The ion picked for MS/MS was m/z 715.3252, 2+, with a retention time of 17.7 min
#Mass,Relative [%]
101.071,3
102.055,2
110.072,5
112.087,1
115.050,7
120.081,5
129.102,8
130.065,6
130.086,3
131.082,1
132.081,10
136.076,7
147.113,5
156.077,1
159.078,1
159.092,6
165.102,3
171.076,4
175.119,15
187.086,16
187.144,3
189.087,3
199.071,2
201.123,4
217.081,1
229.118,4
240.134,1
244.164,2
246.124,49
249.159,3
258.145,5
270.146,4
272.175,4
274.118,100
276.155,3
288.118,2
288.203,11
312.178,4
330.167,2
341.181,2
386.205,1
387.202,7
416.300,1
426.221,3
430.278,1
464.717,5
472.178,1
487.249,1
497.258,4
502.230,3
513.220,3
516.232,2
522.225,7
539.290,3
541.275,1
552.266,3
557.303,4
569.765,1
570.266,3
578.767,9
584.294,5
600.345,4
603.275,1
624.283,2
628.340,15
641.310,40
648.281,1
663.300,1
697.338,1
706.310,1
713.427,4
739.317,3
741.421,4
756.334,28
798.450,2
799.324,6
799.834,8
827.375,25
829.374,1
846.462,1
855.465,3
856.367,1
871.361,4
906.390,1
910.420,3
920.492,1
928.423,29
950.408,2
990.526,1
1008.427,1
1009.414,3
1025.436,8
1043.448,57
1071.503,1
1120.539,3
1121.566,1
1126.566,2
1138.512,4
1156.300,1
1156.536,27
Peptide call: SWIDTADGSANHR (secure, 99%)
PTMs: none
Formula: C59H88N20O22
Monoisotopic mass: 1428.6382 Da
Precursor mass error: -1.6 ppm
Explained intensity: 69%
Species: Homo sapiens
Neutral mass: 1428.636 Da
Order not fixed by the main ion series: S1-W2
Fragment ions: 110.072 is immonium H; 112.087 is immonium R-NH3; 131.082 is int(SA-CO); 159.078 is int(SA); 159.092 is immonium W; 175.119 is y1+; 189.087 is int(DT-CO); 199.071 is int(DT-H2O); 201.123 is int(ID-CO); 217.081 is int(DT); 229.118 is int(ID); 246.124 is a2+; 274.118 is b2+; 288.118 is int(DTA); 312.178 is y2+; 330.167 is int(IDT); 387.202 is b3+; 426.221 is y3+; 464.717 is y9++; 497.258 is y4+; 502.230 is b4+; 513.220 is y10-H2O++; 522.225 is y10++; 569.765 is y11-H2O++; 578.767 is y11++; 584.294 is y5+; 603.275 is b5+; 624.283 is y6-NH3+; 641.310 is y6+; 663.300 is y12-NH3++; 739.317 is y7-NH3+; 756.334 is y7+; 827.375 is y8+; 910.420 is y9-H2O+; 928.423 is y9+; 1025.436 is y10-H2O+; 1043.448 is y10+; 1138.512 is y11-H2O+; 1156.536 is y11+

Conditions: Sample: Homo sapiens. Recorded for this sample: run type: fraction series; strain: Hep3B; material: cells; health: hepatocellular carcinoma; method: Q Exactive, data-dependent LC-MS/MS; fraction: fraction 22. The method of fragmentation was HCD.